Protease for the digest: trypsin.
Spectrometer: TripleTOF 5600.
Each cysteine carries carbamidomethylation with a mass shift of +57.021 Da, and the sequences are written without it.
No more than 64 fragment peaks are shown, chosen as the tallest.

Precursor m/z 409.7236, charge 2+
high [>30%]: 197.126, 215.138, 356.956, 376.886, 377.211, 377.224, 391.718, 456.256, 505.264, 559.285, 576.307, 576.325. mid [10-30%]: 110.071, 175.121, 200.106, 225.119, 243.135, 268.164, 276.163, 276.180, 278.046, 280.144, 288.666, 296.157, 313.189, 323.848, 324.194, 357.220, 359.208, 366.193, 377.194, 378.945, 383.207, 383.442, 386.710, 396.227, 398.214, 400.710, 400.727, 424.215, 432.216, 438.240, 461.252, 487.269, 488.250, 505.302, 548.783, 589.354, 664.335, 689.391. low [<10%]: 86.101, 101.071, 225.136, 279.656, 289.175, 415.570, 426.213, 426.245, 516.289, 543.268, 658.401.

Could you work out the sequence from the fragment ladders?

Neutral mass 817.433 Da (precursor m/z 409.7236, 2+).

From a start of water plus a proton (19.018), the y ions read from the C-terminal end:
y1 175.121: +156.103 = R
y2 276.163: +101.042 = T
y3 377.211: +101.048 = T
y4 505.264: +128.053 = Q
y5 576.307: +71.043 = A
y6 689.391: +113.084 = L/I
End of the y ladder to MH+: 129.05 = E

b ladder from the N-terminus, baseline proton = 1.007:
b2 243.135: +242.128 = a mass that would fit E + L/I, or K + N
b? 543.268: +300.133 = a mass that would fit H + Y, or N + W
From the final b ion to the whole peptide (MH+ minus water): 257.16 = a mass that would fit R + T

Peptide matched to the spectrum: ELAQTTR, computed mass 817.429 Da. These steps cannot tell L from I.

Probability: 0.99
Assignments: imm(Q) (101.071), y1 (175.121), a2 (215.138), b2-H2O (225.119), b2 (243.135), y2 (276.163), y5-H2O++ (279.656), y5-NH3++ (280.144), b3-H2O (296.157), y3-H2O (359.208), y3 (377.211), precursor-H2O++ (400.710), b4-H2O (424.215), y4-H2O (487.269), y4-NH3 (488.250), y4 (505.264), b5 (543.268), y5-NH3 (559.285), y5 (576.307), y6 (689.391)